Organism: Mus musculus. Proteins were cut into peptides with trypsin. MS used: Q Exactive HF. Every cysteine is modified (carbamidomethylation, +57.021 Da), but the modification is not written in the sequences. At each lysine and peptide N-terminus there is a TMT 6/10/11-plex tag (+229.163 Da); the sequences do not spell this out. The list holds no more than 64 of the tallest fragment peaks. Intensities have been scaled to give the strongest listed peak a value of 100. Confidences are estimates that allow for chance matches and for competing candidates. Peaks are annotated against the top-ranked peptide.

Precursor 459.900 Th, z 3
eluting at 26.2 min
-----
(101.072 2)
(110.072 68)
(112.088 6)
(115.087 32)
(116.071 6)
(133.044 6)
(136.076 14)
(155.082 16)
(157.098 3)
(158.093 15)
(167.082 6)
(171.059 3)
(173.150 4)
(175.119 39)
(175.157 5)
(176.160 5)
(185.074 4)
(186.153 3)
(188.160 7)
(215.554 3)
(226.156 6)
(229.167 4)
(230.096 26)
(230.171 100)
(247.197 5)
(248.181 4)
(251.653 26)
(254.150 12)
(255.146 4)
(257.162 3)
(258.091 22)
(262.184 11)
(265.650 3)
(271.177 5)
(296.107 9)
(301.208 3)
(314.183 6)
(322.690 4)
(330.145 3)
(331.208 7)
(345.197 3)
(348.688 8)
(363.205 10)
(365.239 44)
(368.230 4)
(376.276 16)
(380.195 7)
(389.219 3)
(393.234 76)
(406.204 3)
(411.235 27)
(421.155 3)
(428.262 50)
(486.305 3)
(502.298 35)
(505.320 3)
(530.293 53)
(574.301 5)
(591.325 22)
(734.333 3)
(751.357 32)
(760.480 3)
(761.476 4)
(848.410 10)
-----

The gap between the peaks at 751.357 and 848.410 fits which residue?
The peaks are 97.053 apart, matching proline (P) with residue mass 97.053.

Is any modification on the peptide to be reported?
Nope.

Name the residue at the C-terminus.
The residue is arginine (R).

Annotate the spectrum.
y1 +R 175.119 | y3 +GV 331.208 | y4 +P 428.262 | y5 +Y 591.325 | y6 +C 751.357 | y7 +P 848.410 | b1 +Y 393.234 | b2 +H 530.293 | b2^2 265.650 | y1-17 158.093 | y2-17 257.162 | y3-17 314.183 | y4-17 411.235 | y5-17 574.301 | y6-17 734.333 | a1 365.239 | a2 502.298 | PG internal 155.082 | GV internal 157.098 | PC-28 internal 230.096 | PGV internal 254.150 | PC internal 258.091 | PCY internal 421.155 | immonium H 110.072 | immonium R-17 112.088 | immonium C(cam) 133.044 | immonium Y 136.076 | whole tag 230.171

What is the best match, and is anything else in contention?
YHPCYPGVR, probability 0.90

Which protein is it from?
Thrombospondin-4 (Thbs4, Q9Z1T2), residues 334 to 342.